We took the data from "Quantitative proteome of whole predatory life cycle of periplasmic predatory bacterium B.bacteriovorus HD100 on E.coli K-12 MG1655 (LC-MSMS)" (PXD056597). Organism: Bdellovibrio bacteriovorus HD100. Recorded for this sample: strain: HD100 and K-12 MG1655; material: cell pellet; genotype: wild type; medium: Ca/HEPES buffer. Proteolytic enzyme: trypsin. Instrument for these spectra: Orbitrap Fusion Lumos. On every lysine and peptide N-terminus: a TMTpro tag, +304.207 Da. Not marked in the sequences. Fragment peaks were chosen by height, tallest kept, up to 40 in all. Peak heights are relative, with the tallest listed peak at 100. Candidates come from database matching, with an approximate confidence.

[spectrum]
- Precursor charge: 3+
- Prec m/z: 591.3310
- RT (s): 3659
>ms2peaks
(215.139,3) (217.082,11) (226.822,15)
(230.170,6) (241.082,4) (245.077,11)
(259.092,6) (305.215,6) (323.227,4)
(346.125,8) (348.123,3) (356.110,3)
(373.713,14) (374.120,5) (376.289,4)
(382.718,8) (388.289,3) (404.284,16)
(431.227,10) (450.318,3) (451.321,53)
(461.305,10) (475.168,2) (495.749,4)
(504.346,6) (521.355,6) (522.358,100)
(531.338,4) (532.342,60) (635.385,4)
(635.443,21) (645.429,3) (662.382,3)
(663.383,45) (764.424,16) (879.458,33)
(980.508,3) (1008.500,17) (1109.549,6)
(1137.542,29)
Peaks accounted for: 217.082 -> internal TD; 241.082 -> internal EE-H2O; 245.077 -> internal DE; 259.092 -> internal EE; 305.215 -> tag ion; 346.125 -> internal TDE; 348.123 -> internal MTD; 356.110 -> internal DEE-H2O; 374.120 -> internal DEE; 376.289 -> a1; 404.284 -> b1; 451.321 -> y1; 461.305 -> b2; 475.168 -> internal TDEE; 504.346 -> a3; 522.358 -> y2; 532.342 -> b3; 635.385 -> a4; 635.443 -> y3; 663.383 -> b4; 764.424 -> b5; 879.458 -> b6; 980.508 -> a7; 1008.500 -> b7; 1109.549 -> a8; 1137.542 -> b8
Interpretation: VGAMTDEEIAK (0.99)
Modified residues: only the fixed ones; Elemental formula: C64[13C]14H132N14[15N]4O25S; Calculated monoisotopic mass: 1770.9683 Da; Error: +1.6 ppm; Intensity explained: 85%; Backbone bonds with an ion: 10 of 10; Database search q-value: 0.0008; Source protein: A rare lipoprotein A (rlpA, Q6MI39); Location: 73-83; Protein's organism: Bdellovibrio bacteriovorus; Residues whose order the peaks leave open: none